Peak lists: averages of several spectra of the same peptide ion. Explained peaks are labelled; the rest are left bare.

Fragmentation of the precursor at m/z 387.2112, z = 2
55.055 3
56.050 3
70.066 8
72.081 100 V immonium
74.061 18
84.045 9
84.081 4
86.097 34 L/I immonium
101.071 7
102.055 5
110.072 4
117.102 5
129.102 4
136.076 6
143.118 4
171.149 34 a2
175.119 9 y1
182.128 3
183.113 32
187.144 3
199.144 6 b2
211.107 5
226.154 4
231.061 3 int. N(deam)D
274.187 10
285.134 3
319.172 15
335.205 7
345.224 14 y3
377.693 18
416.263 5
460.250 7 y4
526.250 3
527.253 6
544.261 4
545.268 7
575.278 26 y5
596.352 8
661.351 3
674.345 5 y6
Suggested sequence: VVN(deam)DLGR (prob. 0.99)
Calculated monoisotopic mass: 772.4079 Da
Bond coverage: 5 of 6
Order not fixed by the main ion series: L5-G6

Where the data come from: Taxonomy: Escherichia coli. Note that fragmentation was by HCD.